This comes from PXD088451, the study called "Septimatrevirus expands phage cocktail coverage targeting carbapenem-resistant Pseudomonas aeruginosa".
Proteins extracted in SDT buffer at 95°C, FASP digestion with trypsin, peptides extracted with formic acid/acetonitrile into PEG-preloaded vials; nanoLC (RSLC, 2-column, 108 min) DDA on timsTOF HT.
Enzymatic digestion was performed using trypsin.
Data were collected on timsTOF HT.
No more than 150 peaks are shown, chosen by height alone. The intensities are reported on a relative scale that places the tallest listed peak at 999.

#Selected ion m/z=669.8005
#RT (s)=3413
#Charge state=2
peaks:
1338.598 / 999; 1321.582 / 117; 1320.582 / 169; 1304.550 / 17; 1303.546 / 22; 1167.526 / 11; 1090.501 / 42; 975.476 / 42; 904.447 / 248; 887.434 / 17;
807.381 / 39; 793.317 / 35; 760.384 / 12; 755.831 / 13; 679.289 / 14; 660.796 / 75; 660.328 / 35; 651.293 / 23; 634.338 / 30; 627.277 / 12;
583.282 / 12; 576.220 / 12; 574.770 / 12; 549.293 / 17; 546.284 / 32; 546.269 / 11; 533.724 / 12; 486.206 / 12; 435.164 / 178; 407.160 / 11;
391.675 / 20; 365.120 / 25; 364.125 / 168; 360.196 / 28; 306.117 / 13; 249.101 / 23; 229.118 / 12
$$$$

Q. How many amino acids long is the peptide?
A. It contains 11 residues.

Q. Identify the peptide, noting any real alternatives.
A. [Gln->pyro-Glu]-QHDAPFNWGQR [99%]

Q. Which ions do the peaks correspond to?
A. 1338.598 (precursor), 904.447 (y7), 435.164 (b4), 364.125 (b3), 660.796 (precursor-H2O(2+)), 1090.501 (y9), 975.476 (y8), 807.381 (y6), 660.328 (y5), 793.317 (b7), 546.284 (y4), 360.196 (y3), 651.293 (a6), 249.101 (b2), 887.434 (y7-NH3), 679.289 (b6)

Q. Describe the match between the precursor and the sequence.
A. The calculated value is m/z 669.8023, and the resulting error is -2.8 ppm.